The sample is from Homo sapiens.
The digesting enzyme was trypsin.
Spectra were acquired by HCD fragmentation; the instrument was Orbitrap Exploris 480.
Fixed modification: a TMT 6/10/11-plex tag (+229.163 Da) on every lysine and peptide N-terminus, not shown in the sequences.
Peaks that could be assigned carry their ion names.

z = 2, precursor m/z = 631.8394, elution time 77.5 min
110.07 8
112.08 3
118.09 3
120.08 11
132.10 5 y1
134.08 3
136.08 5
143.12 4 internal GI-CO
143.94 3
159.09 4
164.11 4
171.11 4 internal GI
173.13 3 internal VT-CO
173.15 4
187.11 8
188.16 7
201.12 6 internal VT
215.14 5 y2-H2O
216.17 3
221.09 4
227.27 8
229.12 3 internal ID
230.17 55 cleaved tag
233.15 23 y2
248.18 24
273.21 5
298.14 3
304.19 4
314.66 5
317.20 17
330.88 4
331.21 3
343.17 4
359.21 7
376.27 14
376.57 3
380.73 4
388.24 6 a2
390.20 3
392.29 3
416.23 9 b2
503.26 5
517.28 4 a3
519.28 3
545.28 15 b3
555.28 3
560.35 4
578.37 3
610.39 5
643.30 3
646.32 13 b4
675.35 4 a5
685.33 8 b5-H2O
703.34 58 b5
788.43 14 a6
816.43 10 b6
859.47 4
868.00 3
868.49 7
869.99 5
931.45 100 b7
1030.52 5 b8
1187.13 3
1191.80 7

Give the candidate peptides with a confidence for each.
1. GEETGIDVTL [99%]

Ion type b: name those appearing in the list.
b2, b3, b4, b5, b6, b7 and b8.

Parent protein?
Neuroblast differentiation-associated protein AHNAK (AHNAK, Q09666), residues 446 to 455.

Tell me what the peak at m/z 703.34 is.
The ion b5 accounts for m/z 703.34: the first 5 residues (GEETG), charge 1+.